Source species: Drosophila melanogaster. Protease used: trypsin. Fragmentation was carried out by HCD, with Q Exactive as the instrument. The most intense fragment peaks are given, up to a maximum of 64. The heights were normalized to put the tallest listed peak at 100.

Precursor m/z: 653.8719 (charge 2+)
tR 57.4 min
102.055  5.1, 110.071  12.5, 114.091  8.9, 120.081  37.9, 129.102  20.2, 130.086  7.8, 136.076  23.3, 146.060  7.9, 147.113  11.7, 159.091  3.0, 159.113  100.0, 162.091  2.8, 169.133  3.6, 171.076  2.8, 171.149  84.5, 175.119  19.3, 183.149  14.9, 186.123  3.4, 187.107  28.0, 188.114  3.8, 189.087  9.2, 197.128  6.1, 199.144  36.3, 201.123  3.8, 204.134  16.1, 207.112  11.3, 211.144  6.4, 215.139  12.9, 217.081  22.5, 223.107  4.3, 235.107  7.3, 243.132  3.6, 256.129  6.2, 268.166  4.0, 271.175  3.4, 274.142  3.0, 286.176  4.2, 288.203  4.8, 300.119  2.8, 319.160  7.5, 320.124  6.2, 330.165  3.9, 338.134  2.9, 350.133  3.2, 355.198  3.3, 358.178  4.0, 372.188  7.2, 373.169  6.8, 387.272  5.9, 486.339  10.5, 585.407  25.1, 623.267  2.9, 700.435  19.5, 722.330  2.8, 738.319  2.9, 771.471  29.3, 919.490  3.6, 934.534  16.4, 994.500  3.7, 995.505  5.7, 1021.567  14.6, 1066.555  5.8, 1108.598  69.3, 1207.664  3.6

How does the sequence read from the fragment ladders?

Precursor neutral mass is 1305.729 Da (m/z 653.8719, charge state 2+).

y series | from C-terminus | start H2O + H+ (19.018):
y1 175.119: +156.101 = R
y2 288.203: +113.084 = L/I
y3 387.272: +99.069 = V
y4 486.339: +99.067 = V
y5 585.407: +99.068 = V
y6 700.435: +115.028 = D
y7 771.471: +71.036 = A
y8 934.534: +163.063 = Y
y9 1021.567: +87.033 = S
y10 1108.598: +87.031 = S
y11 1207.664: +99.066 = V
How far from the last y ion to MH+? 99.07 = V

b series, read from the N-terminus, beginning at a proton (1.007):
b2 199.144: +198.137 = a gap consistent with V + V
b3 286.176: +87.032 = S
b ion 722.330: +436.154 = residues not identified by this step

The matching sequence is VVSSYADVVVLR, which has a calculated mass of 1305.729 Da. These steps cannot tell L from I.

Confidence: almost certain
Annotation: 136.08: Imm-Y, 159.11: VS-CO internal, 171.15: a(2), 175.12: y(1), 187.11: VS internal, 199.14: b(2), 207.11: YA-CO internal, 235.11: YA internal, 268.17: b(3)-H2O, 271.18: y(2)-NH3, 286.18: b(3), 288.20: y(2), 320.12: SSY-H2O internal, 338.13: SSY internal, 350.13: YAD internal, 355.20: b(4)-H2O, 387.27: y(3), 486.34: y(4), 585.41: y(5), 700.44: y(6), 722.33: b(7), 771.47: y(7), 934.53: y(8), 1021.57: y(9), 1108.60: y(10), 1207.66: y(11)